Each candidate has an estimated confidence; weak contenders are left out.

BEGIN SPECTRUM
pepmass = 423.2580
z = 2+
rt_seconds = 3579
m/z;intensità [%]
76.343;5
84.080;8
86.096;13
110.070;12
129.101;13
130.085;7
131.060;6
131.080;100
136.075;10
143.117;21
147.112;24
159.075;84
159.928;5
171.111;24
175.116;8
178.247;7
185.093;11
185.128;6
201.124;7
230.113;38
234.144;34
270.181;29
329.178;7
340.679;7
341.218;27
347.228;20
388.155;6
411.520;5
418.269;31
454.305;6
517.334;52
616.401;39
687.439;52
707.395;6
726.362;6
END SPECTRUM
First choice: SAAVVALSK
Match confidence: 99%
Mods: none
Chemical formula: C37H68N10O12
Precursor mass error: -0.4 ppm
Matched intensity: 86%
Cleavages seen: 7 of 8
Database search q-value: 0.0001
Measured neutral mass: 844.501 Da
Labelled peaks: 147.112 [y1] | 234.144 [y2] | 347.228 [y3] | 418.269 [y4] | 517.334 [y5] | 616.401 [y6] | 687.439 [y7] | 159.075 [b2] | 230.113 [b3] | 329.178 [b4] | 129.101 [y1-H2O] | 130.085 [y1-NH3] | 201.124 [y4-NH3^2] | 131.080 [a2] | 143.117 [AV-CO internal] | 171.111 [AV internal] | 185.128 [AL internal] | 270.181 [AVV internal] | 341.218 [AAVV internal] | 84.080 [imm(K-NH3)] | 86.096 [imm(L/I)]

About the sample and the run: Recorded for this sample: organism: Saccharomyces cerevisiae. The sample was digested using trypsin. Acquired with HCD fragmentation.